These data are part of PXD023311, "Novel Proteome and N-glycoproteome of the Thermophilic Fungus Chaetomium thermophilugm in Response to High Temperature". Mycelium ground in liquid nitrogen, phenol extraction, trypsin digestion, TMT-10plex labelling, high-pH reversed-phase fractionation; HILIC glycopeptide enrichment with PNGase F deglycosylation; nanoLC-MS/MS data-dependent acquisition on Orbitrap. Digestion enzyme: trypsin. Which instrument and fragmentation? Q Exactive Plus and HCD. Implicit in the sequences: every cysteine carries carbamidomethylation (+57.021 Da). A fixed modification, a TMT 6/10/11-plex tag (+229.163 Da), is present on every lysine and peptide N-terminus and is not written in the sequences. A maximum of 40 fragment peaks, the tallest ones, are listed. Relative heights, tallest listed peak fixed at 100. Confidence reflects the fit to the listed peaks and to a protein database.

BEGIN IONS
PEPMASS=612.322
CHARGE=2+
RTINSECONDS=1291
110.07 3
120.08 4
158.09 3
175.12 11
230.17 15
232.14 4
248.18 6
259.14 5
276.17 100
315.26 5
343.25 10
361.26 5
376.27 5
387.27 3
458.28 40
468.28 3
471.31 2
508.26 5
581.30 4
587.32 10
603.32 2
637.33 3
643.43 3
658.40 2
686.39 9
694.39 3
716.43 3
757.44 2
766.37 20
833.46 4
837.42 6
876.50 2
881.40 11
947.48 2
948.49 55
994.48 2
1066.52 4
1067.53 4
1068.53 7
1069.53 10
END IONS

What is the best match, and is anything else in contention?
LN(deam)EVFDTR [90%]

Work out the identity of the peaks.
- 175.12: y1
- 276.17: y2
- 637.33: y5
- 766.37: y6
- 881.40: y7
- 343.25: b1
- 458.28: b2
- 587.32: b3
- 686.39: b4
- 833.46: b5
- 948.49: b6
- 158.09: y1-NH3
- 259.14: y2-NH3
- 315.26: a1
- 658.40: a4
- 603.32: parent-H2O++
- 120.08: immonium F
- 230.17: tag ion

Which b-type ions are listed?
b1, b2, b3, b4, b5 and b6.